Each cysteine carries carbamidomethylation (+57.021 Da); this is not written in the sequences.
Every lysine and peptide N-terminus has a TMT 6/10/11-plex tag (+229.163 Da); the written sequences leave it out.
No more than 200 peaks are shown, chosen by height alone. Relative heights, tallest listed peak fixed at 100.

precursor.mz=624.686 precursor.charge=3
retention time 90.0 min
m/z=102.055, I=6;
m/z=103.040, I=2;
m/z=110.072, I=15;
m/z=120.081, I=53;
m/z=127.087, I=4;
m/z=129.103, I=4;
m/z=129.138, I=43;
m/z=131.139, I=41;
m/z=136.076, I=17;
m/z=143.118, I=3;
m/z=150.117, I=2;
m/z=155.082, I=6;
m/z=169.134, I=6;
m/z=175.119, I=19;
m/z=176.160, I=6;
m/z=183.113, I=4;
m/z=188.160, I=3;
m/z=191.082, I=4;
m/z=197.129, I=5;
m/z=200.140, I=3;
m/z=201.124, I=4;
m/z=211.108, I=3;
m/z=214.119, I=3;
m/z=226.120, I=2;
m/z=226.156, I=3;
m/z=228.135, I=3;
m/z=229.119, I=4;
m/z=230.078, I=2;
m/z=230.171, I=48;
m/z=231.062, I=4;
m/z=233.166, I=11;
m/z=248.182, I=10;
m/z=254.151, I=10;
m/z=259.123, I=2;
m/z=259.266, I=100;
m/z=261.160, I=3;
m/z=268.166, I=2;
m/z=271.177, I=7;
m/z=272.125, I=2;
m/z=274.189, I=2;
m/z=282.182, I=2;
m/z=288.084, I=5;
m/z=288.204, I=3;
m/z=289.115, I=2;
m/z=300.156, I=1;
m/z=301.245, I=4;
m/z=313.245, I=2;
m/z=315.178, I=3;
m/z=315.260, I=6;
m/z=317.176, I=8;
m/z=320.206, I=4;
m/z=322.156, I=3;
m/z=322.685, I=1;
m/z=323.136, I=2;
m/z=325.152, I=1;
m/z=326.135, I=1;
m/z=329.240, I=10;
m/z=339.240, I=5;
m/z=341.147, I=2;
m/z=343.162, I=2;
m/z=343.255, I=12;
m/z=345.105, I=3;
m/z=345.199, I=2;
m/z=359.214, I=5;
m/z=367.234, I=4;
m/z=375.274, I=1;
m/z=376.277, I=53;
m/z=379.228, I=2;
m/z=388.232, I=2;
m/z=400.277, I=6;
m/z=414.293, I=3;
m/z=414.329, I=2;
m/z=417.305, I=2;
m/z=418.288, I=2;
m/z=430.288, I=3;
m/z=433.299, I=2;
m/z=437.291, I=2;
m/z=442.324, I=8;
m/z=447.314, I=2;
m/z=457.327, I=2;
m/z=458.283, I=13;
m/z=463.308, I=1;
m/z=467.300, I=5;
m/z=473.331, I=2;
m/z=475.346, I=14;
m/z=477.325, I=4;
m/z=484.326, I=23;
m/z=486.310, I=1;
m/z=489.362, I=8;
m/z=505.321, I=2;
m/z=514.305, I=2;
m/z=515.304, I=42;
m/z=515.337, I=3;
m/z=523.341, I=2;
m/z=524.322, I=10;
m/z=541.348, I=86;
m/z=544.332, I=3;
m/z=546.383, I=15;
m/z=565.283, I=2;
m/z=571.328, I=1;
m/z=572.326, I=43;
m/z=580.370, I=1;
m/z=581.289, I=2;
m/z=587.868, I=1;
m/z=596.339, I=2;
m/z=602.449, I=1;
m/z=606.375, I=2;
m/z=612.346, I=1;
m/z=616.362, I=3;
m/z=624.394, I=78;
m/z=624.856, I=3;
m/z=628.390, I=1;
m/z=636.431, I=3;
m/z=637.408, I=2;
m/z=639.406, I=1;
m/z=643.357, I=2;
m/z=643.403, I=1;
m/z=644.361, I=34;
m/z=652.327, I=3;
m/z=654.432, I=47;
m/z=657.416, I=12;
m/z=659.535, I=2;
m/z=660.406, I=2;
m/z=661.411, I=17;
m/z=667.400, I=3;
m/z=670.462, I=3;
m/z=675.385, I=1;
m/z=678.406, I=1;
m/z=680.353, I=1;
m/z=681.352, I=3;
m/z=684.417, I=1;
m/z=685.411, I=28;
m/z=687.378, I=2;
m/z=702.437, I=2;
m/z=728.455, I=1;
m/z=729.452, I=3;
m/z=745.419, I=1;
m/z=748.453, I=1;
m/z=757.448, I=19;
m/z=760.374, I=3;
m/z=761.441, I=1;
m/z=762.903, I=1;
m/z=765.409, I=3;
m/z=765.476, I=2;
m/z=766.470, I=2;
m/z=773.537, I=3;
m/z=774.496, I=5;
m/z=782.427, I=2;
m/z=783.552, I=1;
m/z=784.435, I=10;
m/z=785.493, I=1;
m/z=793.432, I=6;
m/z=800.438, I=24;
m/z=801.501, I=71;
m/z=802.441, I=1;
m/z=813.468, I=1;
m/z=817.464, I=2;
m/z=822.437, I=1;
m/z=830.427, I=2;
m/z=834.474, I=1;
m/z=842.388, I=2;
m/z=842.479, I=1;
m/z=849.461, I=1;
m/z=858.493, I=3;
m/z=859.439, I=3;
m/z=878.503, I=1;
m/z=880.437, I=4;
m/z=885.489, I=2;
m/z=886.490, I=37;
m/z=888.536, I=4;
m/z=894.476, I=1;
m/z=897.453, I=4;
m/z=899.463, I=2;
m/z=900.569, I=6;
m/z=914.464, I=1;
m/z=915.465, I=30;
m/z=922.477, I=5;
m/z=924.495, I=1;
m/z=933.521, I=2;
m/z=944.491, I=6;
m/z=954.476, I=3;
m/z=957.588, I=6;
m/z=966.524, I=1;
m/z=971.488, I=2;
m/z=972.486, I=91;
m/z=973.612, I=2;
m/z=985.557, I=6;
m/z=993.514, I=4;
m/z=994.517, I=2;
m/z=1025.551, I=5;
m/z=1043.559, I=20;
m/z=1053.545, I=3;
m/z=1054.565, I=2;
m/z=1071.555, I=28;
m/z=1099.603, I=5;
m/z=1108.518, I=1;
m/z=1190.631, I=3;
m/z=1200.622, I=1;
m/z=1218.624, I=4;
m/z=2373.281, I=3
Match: IGN[+0.9840]GLDDGVFLGPVIR (99%)
Modified residues: deamidation on N3
Molecular formula: C82[13C]4H139N20[15N]O25
Monoisotopic mass: 1871.0356 Da
Intensity explained: 55%
Backbone bonds with an ion: 14 of 15
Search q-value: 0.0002
Species: Bacillus subtilis
Observed mass: 1871.036 Da
Fragment annotation: immonium F 120.081, int. GP-CO 127.087, reporter ion 129.138, reporter ion 131.139, int. GP 155.082, int. PV-CO 169.134, y1 175.119, int. PV 197.129, int. LD-CO 201.124, int. LD 229.119, int. GN[+0.9840]G 230.078, whole tag 230.171, int. DD 231.062, int. FL-CO 233.166, int. GPV 254.151, int. FL 261.160, int. LGP 268.166, y5 2+ 271.177, int. DGV 272.125, int. DDG 288.084, y2 288.204, a1 315.260, int. GN[+0.9840]GL 343.162, b1 343.255, int. LGPV 367.234, b2 400.277, y4-NH3 467.300, y4 484.326, b3 515.304, y5-NH3 524.322, y5 541.348, a4 544.332, b4 572.326, y6-NH3 637.408, y6 654.432, a5 657.416, b5-H2O 667.400, b5 685.411, y15 2+ 765.409, b6-H2O 782.427, b6 800.438, y7 801.501, b7-H2O 897.453, y8 900.569, b7 915.465, a8 944.491, b8-H2O 954.476, y9 957.588, b8 972.486, a9 1043.559, b9-H2O 1053.545, b9 1071.555, a10 1190.631, b10-H2O 1200.622, b10 1218.624

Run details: Material from Bacillus subtilis PY79 was analysed. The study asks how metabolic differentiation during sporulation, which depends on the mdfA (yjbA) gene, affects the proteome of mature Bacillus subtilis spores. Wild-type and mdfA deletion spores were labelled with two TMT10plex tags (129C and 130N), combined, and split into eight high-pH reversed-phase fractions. Experimental condition: strain: PY79; material: mature spores; extract: high pH reversed-phase peptide fraction; fraction: 4. The digestion used trypsin. What were the spectra measured on? Orbitrap Fusion.